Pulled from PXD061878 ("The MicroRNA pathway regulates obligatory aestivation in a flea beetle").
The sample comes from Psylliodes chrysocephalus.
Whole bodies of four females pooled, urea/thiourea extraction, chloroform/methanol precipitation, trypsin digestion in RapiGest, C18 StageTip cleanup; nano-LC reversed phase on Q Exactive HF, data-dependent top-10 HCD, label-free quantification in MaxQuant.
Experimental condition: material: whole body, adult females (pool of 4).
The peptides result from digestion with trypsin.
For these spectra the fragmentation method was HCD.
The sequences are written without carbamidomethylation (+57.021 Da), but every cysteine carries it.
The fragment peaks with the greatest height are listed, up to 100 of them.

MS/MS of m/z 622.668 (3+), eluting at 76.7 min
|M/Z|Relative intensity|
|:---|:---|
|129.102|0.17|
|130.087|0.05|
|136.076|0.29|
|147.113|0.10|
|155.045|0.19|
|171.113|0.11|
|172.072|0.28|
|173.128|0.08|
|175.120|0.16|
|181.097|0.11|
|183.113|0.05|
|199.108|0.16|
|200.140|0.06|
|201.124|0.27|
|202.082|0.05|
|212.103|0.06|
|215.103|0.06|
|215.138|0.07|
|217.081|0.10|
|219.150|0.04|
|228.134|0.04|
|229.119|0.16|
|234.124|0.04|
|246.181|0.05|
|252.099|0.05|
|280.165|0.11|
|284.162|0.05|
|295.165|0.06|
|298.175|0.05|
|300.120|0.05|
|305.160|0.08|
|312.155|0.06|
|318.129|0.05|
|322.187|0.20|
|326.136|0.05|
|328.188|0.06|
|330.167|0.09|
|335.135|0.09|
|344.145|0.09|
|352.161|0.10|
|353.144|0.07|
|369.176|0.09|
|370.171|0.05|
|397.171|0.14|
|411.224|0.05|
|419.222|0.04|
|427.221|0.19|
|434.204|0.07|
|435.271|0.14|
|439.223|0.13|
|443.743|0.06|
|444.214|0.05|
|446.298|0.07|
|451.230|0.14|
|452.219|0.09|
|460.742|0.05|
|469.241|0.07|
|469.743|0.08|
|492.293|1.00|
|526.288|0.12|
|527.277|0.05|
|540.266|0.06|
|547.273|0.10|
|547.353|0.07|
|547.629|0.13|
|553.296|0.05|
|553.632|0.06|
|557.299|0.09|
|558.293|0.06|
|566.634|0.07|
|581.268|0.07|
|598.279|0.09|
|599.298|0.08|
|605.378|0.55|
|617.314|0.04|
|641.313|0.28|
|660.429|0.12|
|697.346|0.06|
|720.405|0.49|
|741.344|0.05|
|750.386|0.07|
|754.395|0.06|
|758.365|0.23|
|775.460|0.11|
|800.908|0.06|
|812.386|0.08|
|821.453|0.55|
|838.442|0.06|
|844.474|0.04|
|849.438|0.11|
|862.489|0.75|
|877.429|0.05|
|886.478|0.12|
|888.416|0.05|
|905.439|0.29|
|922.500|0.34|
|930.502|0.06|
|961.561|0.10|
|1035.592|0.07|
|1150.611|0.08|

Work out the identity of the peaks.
{"147.113": "y1 +K", "246.181": "y2 +V", "446.298": "y4 +SL", "547.353": "y5 +T", "660.429": "y6 +L", "775.460": "y7 +D", "862.489": "y8 +S", "961.561": "y9 +V", "200.140": "b2 +AK", "444.214": "b4 +DE", "557.299": "b5 +I", "758.365": "b7 +SN", "905.439": "b8 +F", "129.102": "y1-H2O", "130.087": "y1-NH3", "215.138": "y4-NH3^2", "844.474": "y8-H2O", "183.113": "b2-NH3", "540.266": "b5-NH3", "741.344": "b7-NH3", "888.416": "b8-NH3"}

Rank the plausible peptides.
1. AKDEISNFVSDLTSLVK	99%